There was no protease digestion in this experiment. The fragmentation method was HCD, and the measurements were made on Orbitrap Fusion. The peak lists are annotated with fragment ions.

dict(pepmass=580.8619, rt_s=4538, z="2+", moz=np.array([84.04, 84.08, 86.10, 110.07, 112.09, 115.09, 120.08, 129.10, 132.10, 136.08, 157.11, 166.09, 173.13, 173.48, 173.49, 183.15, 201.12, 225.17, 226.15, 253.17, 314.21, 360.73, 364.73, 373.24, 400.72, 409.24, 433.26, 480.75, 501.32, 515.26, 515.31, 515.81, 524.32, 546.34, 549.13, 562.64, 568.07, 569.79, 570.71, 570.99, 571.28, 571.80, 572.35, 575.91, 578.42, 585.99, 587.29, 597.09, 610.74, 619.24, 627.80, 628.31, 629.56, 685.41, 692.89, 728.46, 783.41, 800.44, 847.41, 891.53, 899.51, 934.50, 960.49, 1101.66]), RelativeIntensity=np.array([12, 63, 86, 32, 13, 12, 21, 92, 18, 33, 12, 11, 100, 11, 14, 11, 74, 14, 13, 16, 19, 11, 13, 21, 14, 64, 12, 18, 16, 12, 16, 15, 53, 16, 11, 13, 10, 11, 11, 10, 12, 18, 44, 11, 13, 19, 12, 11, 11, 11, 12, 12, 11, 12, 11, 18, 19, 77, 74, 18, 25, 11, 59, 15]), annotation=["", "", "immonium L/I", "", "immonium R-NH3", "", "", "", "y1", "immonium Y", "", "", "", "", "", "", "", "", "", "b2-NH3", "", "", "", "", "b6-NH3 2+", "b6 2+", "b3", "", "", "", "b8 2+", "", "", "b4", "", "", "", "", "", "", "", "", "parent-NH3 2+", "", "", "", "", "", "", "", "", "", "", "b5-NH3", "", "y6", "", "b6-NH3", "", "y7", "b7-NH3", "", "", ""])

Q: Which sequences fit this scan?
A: RLYLRDVIL
Confidence in the match: very high, 98%

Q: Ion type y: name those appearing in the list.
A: y1, y6 and y7.

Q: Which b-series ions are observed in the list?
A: b3, b4, b6 and b8.

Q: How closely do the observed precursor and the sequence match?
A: Theoretical m/z = 580.8611, thus error = +1.3 ppm.